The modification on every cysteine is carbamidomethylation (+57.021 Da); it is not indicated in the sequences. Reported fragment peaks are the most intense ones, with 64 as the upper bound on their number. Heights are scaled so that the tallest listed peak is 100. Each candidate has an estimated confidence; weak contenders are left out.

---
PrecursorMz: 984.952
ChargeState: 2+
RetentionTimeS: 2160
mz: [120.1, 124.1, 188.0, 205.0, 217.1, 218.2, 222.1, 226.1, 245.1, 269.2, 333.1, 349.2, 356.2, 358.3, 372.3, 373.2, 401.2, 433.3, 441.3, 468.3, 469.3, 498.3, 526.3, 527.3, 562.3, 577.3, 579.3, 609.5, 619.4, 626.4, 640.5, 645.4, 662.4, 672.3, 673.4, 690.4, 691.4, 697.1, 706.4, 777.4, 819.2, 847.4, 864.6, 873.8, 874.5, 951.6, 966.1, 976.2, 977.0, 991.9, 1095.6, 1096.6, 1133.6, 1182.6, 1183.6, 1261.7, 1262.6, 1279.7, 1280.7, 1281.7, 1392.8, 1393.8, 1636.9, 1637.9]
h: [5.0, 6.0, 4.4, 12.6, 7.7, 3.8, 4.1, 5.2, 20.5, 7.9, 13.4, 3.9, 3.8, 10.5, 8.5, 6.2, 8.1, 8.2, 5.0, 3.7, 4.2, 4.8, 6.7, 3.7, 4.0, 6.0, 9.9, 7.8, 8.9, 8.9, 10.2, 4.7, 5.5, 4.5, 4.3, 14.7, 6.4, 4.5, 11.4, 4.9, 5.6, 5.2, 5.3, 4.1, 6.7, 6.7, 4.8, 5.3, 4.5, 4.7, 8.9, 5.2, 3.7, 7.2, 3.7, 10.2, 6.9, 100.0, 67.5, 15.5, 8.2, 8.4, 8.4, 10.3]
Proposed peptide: GM(+15.99)QPFLPSGSSSASGEGSAAK
Certainty: high, 99%
Chemical formula: C81H129N23O32S; Bonds covered: 13 of 20; Observed mass: 1967.889 Da
Peak annotations: y5 (433.3); y6 +E (562.3); y7 +G (619.4); y8 +S (706.4); y9 +A (777.4); y10 +S (864.6); y11 +S (951.6); y13 +GS (1095.6); y14 +S (1182.6); y15 +P (1279.7); y15^2 (640.5); y16 +L (1392.8); y16^2 (697.1); y18 +PF (1636.9); b2 +GM(+15.99) (205.0); b3 +Q (333.1); b5 +PF (577.3); b6 +L (690.4); b8 +PS (874.5); y4-18 (358.3); y10-17 (847.4); y15-18 (1261.7); b6-18 (672.3); a6 (662.4); prec-18^2 (976.2); imm F (120.1); b6+i (691.4); y13+i (1096.6); y14+i (1183.6); y15+i (1280.7); y16+i (1393.8); y18+i (1637.9)

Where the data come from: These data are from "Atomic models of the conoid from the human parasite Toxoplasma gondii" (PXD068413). The origin of the sample is Toxoplasma gondii. The digesting enzyme was trypsin. Acquisition instrument: Orbitrap Eclipse. MS2 resolution: low (0.5 m/z tolerance).